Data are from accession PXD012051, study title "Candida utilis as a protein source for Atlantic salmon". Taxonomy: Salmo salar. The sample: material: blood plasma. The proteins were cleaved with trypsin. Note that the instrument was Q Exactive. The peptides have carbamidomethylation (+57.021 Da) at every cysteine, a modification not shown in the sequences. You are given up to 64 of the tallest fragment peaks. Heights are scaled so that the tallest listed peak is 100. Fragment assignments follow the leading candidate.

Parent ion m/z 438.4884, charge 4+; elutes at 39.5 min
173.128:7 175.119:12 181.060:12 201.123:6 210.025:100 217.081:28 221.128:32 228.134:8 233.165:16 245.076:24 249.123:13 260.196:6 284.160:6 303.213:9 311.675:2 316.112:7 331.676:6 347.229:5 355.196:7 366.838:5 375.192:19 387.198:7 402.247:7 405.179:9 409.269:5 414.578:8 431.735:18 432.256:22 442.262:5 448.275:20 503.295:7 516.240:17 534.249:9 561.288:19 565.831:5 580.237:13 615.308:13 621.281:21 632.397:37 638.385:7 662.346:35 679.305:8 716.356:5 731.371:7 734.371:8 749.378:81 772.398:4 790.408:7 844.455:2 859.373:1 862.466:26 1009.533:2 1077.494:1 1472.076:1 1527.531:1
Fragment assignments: 303.213: y2; 331.676: y5++; 375.192: y6++; 431.735: y7++; 432.256: y3; 516.240: int(TEER); 662.346: y5; 716.356: b13-NH3++; 731.371: y6-H2O; 749.378: y6; 844.455: y7-H2O; 862.466: y7; 1009.533: y8
First choice: VKVQGETFLSTEERK 99%
PTMs: none
Chemical formula: C76H127N21O26
Calculated monoisotopic mass: 1749.9261 Da
Matched intensity: 32%
Bond coverage: 6 of 14
Protein: Alpha-2-macroglobulin (LOC106580921, A0A1S3NRT6)
Organism: Salmo salar
Observed mass: 1749.924 Da
Residues the ladder does not order: V1-T7, T11-E12, R14-K15